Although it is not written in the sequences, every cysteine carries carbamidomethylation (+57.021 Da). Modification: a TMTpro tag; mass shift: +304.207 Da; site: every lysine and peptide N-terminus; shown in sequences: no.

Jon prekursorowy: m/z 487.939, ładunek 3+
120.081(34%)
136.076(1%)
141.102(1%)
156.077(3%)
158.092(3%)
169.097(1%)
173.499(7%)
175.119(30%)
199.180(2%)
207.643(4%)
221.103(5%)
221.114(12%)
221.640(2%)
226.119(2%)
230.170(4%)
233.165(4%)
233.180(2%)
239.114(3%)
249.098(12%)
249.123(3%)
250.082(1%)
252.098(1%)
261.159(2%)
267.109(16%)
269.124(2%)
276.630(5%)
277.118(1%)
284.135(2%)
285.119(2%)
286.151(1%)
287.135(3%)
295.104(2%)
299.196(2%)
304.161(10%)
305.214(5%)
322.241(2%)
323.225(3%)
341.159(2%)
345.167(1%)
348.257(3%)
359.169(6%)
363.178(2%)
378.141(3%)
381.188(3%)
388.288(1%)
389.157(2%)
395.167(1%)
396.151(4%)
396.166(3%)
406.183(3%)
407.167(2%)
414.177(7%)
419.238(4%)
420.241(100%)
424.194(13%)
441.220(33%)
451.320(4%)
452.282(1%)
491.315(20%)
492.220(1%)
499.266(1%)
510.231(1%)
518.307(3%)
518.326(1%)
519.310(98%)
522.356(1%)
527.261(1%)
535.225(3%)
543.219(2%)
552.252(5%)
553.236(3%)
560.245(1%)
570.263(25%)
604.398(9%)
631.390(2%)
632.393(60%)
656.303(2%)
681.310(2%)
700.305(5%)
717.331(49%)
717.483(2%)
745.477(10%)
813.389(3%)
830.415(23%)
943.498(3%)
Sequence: DVLLFEHER
Match probability: 99%
Formula: C60[13C]7H105N15[15N]2O19
Intensity explained: 86%
Protein match: Transmembrane protein 223 (Tmem223, D4AC93)
Residues: 33-41
Order not shown by the fragments: none
Marked peaks: imm. F (120.08); y1-NH3 (158.09); y1 (175.12); y3++ (221.11); LF-CO internal (233.17); EH-CO internal (239.11); EH-H2O internal (249.10); LF internal (261.16); EH internal (267.11); y4-H2O++ (276.63); y4-NH3++ (277.12); y2-H2O (286.15); y2-NH3 (287.14); y2 (304.16); whole tag (305.21); y5++ (359.17); EHE-H2O internal (378.14); EHE internal (396.15); FEH-H2O internal (396.17); FEH internal (414.18); b1 (420.24); y3-NH3 (424.19); y3 (441.22); a2 (491.32); b2 (519.31); LFEH internal (527.26); FEHE internal (543.22); y4-H2O (552.25); y4-NH3 (553.24); y4 (570.26); a3 (604.40); b3 (632.39); y5-NH3 (700.31); y5 (717.33); a4 (717.48); b4 (745.48); y6-NH3 (813.39); y6 (830.42); y7 (943.50)

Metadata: In terms of species, the sample is from Rattus norvegicus. Sample conditions: material: whole brain. Enzyme used for proteolysis: trypsin. How were the spectra acquired? On Orbitrap Fusion, using HCD.